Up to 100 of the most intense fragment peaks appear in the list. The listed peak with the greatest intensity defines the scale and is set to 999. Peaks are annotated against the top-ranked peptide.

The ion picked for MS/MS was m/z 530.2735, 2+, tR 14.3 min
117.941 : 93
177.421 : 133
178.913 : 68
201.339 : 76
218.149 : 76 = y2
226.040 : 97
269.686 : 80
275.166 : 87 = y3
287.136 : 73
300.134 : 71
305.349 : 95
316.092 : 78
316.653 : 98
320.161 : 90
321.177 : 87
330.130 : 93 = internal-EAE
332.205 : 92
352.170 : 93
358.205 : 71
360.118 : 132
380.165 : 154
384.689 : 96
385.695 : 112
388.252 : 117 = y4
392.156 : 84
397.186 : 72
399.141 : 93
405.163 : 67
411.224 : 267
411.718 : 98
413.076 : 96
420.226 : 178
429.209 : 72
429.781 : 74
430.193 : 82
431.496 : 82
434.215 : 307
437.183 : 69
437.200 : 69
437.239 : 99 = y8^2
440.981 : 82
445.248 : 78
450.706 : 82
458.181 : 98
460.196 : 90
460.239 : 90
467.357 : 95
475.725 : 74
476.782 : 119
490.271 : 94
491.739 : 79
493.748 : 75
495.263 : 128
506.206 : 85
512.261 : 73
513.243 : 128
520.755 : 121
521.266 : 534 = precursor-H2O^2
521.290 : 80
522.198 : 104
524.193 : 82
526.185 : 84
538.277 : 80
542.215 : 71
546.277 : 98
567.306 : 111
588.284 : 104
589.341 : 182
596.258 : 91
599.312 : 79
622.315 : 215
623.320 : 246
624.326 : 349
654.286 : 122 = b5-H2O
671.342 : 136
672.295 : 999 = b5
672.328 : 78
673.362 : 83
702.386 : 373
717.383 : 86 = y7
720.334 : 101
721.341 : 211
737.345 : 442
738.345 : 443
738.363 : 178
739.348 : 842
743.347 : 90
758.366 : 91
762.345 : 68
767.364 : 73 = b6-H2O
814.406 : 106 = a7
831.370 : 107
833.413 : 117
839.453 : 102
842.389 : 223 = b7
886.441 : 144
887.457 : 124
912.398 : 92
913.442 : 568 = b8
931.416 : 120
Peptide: E[+57.0215]REAELGAK
Certainty: about even
Alternative assignments: [+57.0215]-EREAELGAK, less likely
Measured neutral mass: 1058.532 Da

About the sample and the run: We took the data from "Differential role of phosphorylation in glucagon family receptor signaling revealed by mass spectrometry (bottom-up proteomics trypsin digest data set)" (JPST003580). Species of origin: Homo sapiens. Recorded for this sample: strain: FreeStyle 293-F; material: cells; treatment: biotinylated GCGR agonist; dose: 1 µM; time: 10 min. Protease used: trypsin.